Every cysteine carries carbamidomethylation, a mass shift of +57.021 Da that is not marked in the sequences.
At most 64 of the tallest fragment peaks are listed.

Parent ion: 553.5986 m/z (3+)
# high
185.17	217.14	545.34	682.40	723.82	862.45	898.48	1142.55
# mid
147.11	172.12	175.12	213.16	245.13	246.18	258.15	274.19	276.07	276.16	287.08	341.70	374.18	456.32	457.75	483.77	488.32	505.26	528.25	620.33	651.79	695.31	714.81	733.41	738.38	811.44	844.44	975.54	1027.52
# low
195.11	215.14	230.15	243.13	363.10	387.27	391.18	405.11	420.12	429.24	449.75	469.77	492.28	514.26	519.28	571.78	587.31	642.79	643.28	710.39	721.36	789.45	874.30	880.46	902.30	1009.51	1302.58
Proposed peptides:
  VIGSCDESEHGTIVR (almost certain, 99%)
Mods: only the fixed ones
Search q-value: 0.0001
Organism: Fusobacterium nucleatum
Ion assignments:
y1	175.12
a2	185.17
b2	213.16
internal TI	215.14
internal IGS	258.15
y2	274.19
internal CD	276.07
y6²⁺	341.70
internal SCD	363.10
y3	387.27
internal CDE	405.11
internal GSCD	420.12
y4	488.32
y9-H2O²⁺	505.26
y9²⁺	514.26
y5	545.34
y10²⁺	571.78
y11-H2O²⁺	642.79
y11-NH3²⁺	643.28
y11²⁺	651.79
y6	682.40
y12²⁺	695.31
y13-H2O²⁺	714.81
y13²⁺	723.82
y7	811.44
y8-H2O	880.46
y8	898.48
y9-H2O	1009.51
y9	1027.52
y10	1142.55
y11	1302.58

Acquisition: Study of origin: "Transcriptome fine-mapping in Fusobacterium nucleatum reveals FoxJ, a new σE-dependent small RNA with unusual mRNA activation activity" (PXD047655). Organism(s): Fusobacterium nucleatum subsp. nucleatum ATCC 23726. Gel band excision with in-gel trypsin digestion, or reduction/alkylation, acetone precipitation, Lys-C/trypsin digestion of total protein; nanoLC-MS/MS on Orbitrap Fusion ETD with EASY-nLC 1000; MaxQuant label-free quantification. Conditions of this sample: strain: ATCC 23726; material: cells; genome: NZ_CP028109.1. Enzymatic digestion was performed using trypsin. Fragment spectra were generated by HCD and measured on Orbitrap Fusion.